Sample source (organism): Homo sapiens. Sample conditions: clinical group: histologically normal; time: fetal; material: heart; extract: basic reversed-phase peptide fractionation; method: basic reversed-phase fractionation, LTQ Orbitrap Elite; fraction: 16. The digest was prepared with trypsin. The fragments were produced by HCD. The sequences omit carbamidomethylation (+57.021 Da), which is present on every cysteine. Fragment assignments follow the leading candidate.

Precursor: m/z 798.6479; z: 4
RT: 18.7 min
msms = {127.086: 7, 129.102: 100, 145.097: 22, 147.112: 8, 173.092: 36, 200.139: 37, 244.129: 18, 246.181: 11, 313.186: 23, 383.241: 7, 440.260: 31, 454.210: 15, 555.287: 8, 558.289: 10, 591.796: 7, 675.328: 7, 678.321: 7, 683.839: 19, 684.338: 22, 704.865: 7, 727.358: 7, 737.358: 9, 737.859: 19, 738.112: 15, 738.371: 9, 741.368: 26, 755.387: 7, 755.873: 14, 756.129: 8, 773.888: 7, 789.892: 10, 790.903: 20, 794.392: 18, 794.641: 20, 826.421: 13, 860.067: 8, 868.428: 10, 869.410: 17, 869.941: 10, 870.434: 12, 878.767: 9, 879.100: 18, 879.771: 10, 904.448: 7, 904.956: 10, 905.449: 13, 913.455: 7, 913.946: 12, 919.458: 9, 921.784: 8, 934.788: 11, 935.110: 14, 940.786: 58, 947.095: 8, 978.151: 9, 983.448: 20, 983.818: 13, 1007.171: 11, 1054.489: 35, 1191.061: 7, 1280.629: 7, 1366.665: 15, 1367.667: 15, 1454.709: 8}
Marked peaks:
y1-H2O 129.102
a2 145.097
y1 147.112
b2 173.092
int. AK 200.139
b3 244.129
y2 246.181
int. PSK 313.186
y3 383.241
y4 440.260
y5 555.287
b6 558.289
y11^2+ 591.796
y13-NH3^2+ 675.328
y13^2+ 683.839
y6 684.338
y14^2+ 727.358
b16^2+ 741.368
b17^2+ 790.903
prec-NH3^4+ 794.392
prec-NH3^4+ iso1 794.641
b18^2+ 826.421
y8 869.410
b19^2+ 869.941
y27^3+ 878.767
y27^3+ iso1 879.100
b28^3+ 879.771
b20-H2O^2+ 904.448
b20-H2O^2+ iso1 904.956
b20-H2O^2+ iso2 905.449
b20^2+ 913.455
y28^3+ 921.784
y29^3+ 940.786
y9 983.448
y31^3+ 1007.171
y10 1054.489
y13 1366.665
b29-H2O^2+ 1367.667
Leading candidate: TAAKGEAAAERPGEAAVASSPSKANGQEN(deam)GHVK (confidence 0.95)
Monoisotopic mass: 3190.5603 Da
Backbone bonds with an ion: 20 of 32